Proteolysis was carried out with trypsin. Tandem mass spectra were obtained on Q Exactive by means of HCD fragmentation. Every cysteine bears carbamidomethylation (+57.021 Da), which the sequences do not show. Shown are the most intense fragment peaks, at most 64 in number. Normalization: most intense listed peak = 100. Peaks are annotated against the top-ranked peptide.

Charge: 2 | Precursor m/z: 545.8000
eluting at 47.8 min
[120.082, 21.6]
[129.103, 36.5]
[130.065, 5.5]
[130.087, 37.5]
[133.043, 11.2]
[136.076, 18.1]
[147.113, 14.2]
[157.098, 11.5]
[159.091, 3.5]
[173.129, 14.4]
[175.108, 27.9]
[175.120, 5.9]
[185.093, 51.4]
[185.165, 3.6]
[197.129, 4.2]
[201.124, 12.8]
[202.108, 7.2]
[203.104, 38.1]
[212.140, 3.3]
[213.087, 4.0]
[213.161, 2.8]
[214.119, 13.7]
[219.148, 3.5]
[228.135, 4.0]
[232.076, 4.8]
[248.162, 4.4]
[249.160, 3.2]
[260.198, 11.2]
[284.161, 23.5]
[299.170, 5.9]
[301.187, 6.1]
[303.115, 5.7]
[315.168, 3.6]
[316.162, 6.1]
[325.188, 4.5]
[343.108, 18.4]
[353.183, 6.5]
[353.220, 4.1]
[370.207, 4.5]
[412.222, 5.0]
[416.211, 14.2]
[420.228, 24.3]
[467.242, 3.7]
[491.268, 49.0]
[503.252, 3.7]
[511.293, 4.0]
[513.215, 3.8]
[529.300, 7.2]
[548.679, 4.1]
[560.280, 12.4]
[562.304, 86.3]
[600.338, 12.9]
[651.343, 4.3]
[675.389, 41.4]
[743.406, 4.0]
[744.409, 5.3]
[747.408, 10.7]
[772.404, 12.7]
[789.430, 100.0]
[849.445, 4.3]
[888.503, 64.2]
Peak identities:
y1 +K 147.11
y2 +I 260.20
y3 +C 420.23
y4 +A 491.27
y5 +A 562.30
y6 +L 675.39
y7 +N 789.43
y8 +V 888.50
b2 +TT 203.10
b4 +VN 416.21
b5 +L 529.30
b6 +A 600.34
y1-H2O 129.10
y1-NH3 130.09
y7-NH3 772.40
b2-H2O 185.09
b3-H2O 284.16
b5-H2O 511.29
a2 175.11
int TV-CO 173.13
int TV 201.12
int VN 214.12
int NL 228.14
int AC 232.08
int NLA 299.17
int AAC 303.12
int TVN 315.17
int NLAA 370.21
imm(C(cam)) 133.04
Sequence: TTVNLAACIK
ID confidence: confident
Monoisotopic mass: 1089.5852 Da
Measured neutral mass: 1089.585 Da
Stretches of unproven order: none